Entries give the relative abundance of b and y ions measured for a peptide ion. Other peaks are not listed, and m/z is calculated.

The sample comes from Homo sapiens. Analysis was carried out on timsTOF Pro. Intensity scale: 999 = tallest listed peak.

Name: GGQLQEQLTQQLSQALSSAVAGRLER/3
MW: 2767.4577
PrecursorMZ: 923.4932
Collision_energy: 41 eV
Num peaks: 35
243.109 78 b3
304.162 113 y2
315.688 124 y5(2+)
356.193 442 b4
400.741 215 y7(2+)
417.246 215 y3
479.775 217 y9(2+)
484.251 533 b5
523.291 520 y10(2+)
579.833 312 y11(2+)
613.294 397 b6
615.352 143 y12(2+)
679.381 217 y13(2+)
701.405 39 y6
722.897 544 y14(2+)
741.353 193 b7
779.439 663 y15(2+)
800.474 106 y7
843.468 782 y16(2+)
854.437 665 b8
907.498 685 y17(2+)
955.484 134 b9
958.021 949 y18(2+)
958.543 462 y9
1014.563 650 y19(2+)
1045.575 160 y10
1078.593 602 y20(2+)
1083.543 154 b10
1143.114 999 y21(2+)
1207.143 860 y22(2+)
1211.601 43 b11
1263.685 160 y23(2+)
1324.686 91 b12
1357.755 119 y13
1411.718 91 b13

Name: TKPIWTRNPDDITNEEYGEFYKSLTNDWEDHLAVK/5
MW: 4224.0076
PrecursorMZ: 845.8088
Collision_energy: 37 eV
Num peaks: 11
230.150 999 b2
567.361 365 y5
662.836 510 b11(2+)
682.388 875 y6
811.431 489 y7
828.423 547 y14(2+)
891.444 707 b15(2+)
1048.010 919 y17(2+)
1076.521 890 y18(2+)
1158.053 460 y19(2+)
1344.117 671 y22(2+)

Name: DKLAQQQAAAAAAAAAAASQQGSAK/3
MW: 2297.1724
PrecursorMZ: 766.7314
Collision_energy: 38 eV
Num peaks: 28
362.203 506 y4
428.250 311 b4
490.262 573 y5
495.254 999 y11(2+)
513.272 724 b10(2+)
548.791 595 b11(2+)
556.309 302 b5
584.309 906 b12(2+)
618.321 444 y6
619.828 497 b13(2+)
655.347 413 b14(2+)
690.865 475 b15(2+)
705.353 382 y7
726.384 488 b16(2+)
776.390 440 y8
797.421 413 b18(2+)
812.426 222 b7
847.427 373 y9
883.463 271 b8
918.464 364 y10
954.500 333 b9
968.995 298 b21(2+)
989.501 284 y11
1025.537 342 b10
1060.538 271 y12
1096.575 306 b11
1167.612 351 b12
1309.686 333 b14

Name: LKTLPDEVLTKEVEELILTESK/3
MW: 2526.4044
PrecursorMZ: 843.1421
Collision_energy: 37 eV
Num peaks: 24
242.186 621 b2
343.234 300 b3
456.318 705 b4
464.235 361 y4
577.319 488 y5
684.393 672 b12(2+)
690.403 328 y6
759.917 549 y13(2+)
803.487 539 y7
862.969 772 b15(2+)
896.509 477 b8
919.511 505 b16(2+)
932.530 527 y8
976.054 322 b17(2+)
988.028 416 y17(2+)
1009.593 411 b9
1036.554 677 y18(2+)
1061.573 316 y9
1093.096 311 y19(2+)
1110.641 333 b10
1143.620 999 y20(2+)
1160.641 239 y10
1289.683 333 y11
1466.846 266 b13

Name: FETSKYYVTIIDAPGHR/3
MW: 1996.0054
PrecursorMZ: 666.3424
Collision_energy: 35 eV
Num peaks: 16
383.204 633 y7(2+)
460.213 595 b7(2+)
465.198 145 b4
466.252 999 y4
490.270 679 y9(2+)
537.289 519 y5
593.293 404 b5
652.316 938 y6
756.356 519 b6
765.400 351 y7
766.388 663 b13(2+)
878.484 236 y8
919.420 473 b7
979.532 648 y9
1119.536 229 b9
1345.704 351 b11

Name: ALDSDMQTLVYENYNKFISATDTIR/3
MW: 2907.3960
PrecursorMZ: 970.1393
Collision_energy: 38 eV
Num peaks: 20
300.155 882 b3
502.214 258 b5
576.325 546 y10(2+)
633.255 507 b6
761.313 398 b7
763.394 734 y7
836.420 718 y14(2+)
862.361 187 b8
876.479 78 y8
917.952 585 y15(2+)
943.435 617 b16(2+)
967.486 749 y16(2+)
1016.970 765 b17(2+)
1023.547 297 y9
1024.028 226 y17(2+)
1074.552 999 y18(2+)
1204.102 500 y20(2+)
1261.615 94 y21(2+)
1265.685 187 y11
1362.645 336 y23(2+)

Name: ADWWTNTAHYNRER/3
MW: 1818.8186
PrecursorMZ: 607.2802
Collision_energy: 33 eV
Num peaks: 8
373.151 685 b3
523.760 585 y8(2+)
580.781 671 y9(2+)
631.305 999 y10(2+)
724.345 920 y11(2+)
737.369 542 y5
874.428 621 y6
874.898 649 y13(2+)

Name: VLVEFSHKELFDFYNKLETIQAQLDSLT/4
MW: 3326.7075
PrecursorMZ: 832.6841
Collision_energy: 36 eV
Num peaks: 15
535.287 692 b9(2+)
548.293 254 y5
588.339 561 b5
722.877 792 b12(2+)
747.388 853 y7
812.430 999 b7
875.447 384 y8
999.012 630 b16(2+)
1055.554 476 b17(2+)
1120.075 715 b18(2+)
1170.599 269 b19(2+)
1227.141 546 b20(2+)
1326.689 999 b22(2+)
1327.179 453 y22(2+)
1614.827 69 y27(2+)

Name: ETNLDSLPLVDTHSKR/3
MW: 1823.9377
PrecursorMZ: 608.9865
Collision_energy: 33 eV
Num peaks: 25
303.214 149 y2
345.140 403 b3
372.193 214 y6(2+)
390.246 106 y3
421.728 280 y7(2+)
458.225 197 b4
478.270 160 y8(2+)
526.796 999 y9(2+)
527.305 309 y4
573.251 158 b5
583.338 206 y10(2+)
626.854 455 y11(2+)
628.353 343 y5
660.284 166 b6
684.367 480 y12(2+)
740.910 199 y13(2+)
743.379 522 y6
773.368 125 b7
797.931 195 y14(2+)
842.448 374 y7
848.455 183 y15(2+)
955.532 239 y8
1052.585 631 y9
1165.669 127 y10
1367.728 183 y12

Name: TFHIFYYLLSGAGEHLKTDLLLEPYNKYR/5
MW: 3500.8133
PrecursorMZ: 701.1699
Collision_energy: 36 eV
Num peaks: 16
386.182 719 b3
420.722 776 y6(2+)
466.277 462 y3
541.785 999 y8(2+)
580.320 495 y4
598.327 875 y9(2+)
646.335 743 b5
743.383 264 y5
809.398 256 b6
840.436 636 y6
883.496 561 y14(2+)
952.025 636 y15(2+)
969.479 471 y7
972.461 355 b7
1082.563 281 y8
1085.546 322 b8

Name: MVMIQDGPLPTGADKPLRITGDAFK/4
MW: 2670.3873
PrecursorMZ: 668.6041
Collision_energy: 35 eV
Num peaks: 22
231.116 836 b2
294.181 688 y2
362.157 637 b3
475.241 370 b4
480.245 555 y4
537.267 481 y5
559.322 999 y10(2+)
603.299 355 b5
623.369 843 y11(2+)
638.314 836 y6
680.883 599 y12(2+)
716.401 422 y13(2+)
718.326 148 b6
744.912 681 y14(2+)
795.436 733 y15(2+)
843.962 637 y16(2+)
900.504 836 y17(2+)
949.031 437 y18(2+)
977.541 710 y19(2+)
1020.584 607 y9
1068.071 67 b20(2+)
1245.731 429 y11